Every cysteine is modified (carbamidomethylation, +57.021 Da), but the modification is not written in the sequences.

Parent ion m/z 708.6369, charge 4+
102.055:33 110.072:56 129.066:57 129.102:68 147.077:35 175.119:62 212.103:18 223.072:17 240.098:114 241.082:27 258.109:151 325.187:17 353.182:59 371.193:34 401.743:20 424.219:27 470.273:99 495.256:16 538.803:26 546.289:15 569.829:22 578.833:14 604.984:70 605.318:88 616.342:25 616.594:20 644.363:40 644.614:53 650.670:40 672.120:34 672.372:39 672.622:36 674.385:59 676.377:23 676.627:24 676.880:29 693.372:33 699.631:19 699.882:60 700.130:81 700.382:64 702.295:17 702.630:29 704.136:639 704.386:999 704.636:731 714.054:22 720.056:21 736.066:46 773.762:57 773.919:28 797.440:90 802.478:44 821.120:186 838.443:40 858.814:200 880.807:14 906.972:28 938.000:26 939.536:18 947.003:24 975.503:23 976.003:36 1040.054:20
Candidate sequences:
1. EQLAALKKHHEEEIVHHKKEIER | firm
Modifications: none; Formula: C124H203N39O37; Calculated monoisotopic mass: 2830.5202 Da; Precursor error: -0.6 ppm; Bonds covered: 17 of 22; From protein: ATPase inhibitor, mitochondrial (ATP5IF1, Q9UII2); Position in protein: 65-87; Measured neutral mass: 2830.518 Da
Marked peaks:
102.055 33 a1
110.072 56 Imm-H
129.066 57 ?
129.102 68 ?
147.077 35 ?
175.119 62 y1
212.103 18 ?
223.072 17 ?
240.098 114 b2-18
241.082 27 b2-17
258.109 151 b2
325.187 17 ?
353.182 59 b3-18
371.193 34 b3
401.743 20 y6(2+)
424.219 27 b4-18
470.273 99 y7(2+)
495.256 16 b5-18
538.803 26 y8(2+)
546.289 15 y4
569.829 22 b10-18(2+)
578.833 14 b10(2+)
604.984 70 y14(3+)
605.318 88 y14(3+) 13C
616.342 25 ?
616.594 20 ?
644.363 40 y21(4+)
644.614 53 y21(4+) 13C
650.670 40 y15(3+)
672.120 34 ?
672.372 39 ?
672.622 36 ?
674.385 59 y5
676.377 23 y22(4+)
676.627 24 y22(4+) 13C
676.880 29 y22(4+) 13C2
693.372 33 y16(3+)
699.631 19 ?
699.882 60 ?
700.130 81 ?
700.382 64 ?
702.295 17 ?
702.630 29 ?
704.136 639 parent-18(4+)
704.386 999 parent-17(4+)
704.636 731 parent-17(4+) 13C
714.054 22 ?
720.056 21 b18(3+)
736.066 46 y17(3+)
773.762 57 y18(3+)
773.919 28 y12(2+)
797.440 90 y19(3+)
802.478 44 y6
821.120 186 y20(3+)
838.443 40 y13(2+)
858.814 200 y21(3+)
880.807 14 ?
906.972 28 y14(2+)
938.000 26 b16-18(2+)
939.536 18 y7
947.003 24 b16(2+)
975.503 23 y15(2+)
976.003 36 y15(2+) 13C
1040.054 20 ?

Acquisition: The biological material was derived from Homo sapiens. Experimental condition: strain: K562; material: cytoplasmic fraction; extract: total protein; method: nanoLC-MS/MS Q Exactive Plus, data-dependent; fraction: unfractionated. For digestion, trypsin was used. Peptide fragmentation: HCD.